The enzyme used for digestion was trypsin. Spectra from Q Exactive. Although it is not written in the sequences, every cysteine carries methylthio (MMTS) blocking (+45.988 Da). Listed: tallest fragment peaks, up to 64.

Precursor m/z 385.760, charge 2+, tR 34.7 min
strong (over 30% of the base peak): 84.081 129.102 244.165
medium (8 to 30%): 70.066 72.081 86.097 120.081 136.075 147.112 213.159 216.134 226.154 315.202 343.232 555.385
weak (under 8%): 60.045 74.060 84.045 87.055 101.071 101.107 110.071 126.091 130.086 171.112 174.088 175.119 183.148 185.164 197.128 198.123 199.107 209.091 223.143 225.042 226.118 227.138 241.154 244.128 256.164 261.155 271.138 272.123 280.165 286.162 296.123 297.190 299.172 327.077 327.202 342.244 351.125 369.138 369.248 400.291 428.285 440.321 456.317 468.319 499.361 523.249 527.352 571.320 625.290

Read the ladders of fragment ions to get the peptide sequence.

The uncharged mass of the precursor at m/z 385.760 (2+) is 769.505 Da.

The y ions, taken from the C-terminus, build up from water plus a proton (19.018):
y1 147.112: +128.094 = K
y2 244.165: +97.053 = P
y3 343.232: +99.067 = V
y4 456.317: +113.085 = L/I
y5 555.385: +99.068 = V
Step from the final y ion to the whole peptide (MH+): 215.13 = perhaps K + S (order unknown)

b-ion series, N-terminus onward, starting at 1.007 (a proton):
b2 216.134: +215.127 = perhaps K + S (order unknown)
b3 315.202: +99.068 = V
b4 428.285: +113.083 = L/I
b5 527.352: +99.067 = V
From: last b ion; to: whole peptide (MH+ - H2O); difference: 225.15 = perhaps K + P (order unknown)

What the steps support is [gap 215.127]VLVPK; they leave the rest open. I and L are not distinguished.

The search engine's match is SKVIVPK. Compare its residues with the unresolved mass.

215.127 Da is SK, whose residues add up to 215.127.
Total: 769.506 Da calculated, 769.505 Da from the precursor.

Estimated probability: 99%
Labelled peaks: {"a1": 60.045, "P immonium": 70.066, "V immonium": 72.081, "K-NH3 immonium": 84.081, "L/I immonium": 86.097, "K immonium": 101.107, "y1-H2O": 129.102, "y1-NH3": 130.086, "y1": 147.112, "internal VI-CO": 185.164, "internal VP": 197.128, "b2-H2O": 198.123, "b2-NH3": 199.107, "internal VI": 213.159, "b2": 216.134, "y2-H2O": 226.154, "y2-NH3": 227.138, "y2": 244.165, "b3-H2O": 297.190, "b3": 315.202, "y6^2": 342.244, "y3": 343.232, "a4": 400.291, "b4": 428.285, "internal KVIV": 440.321, "y4": 456.317, "a5": 499.361, "b5": 527.352, "y5": 555.385}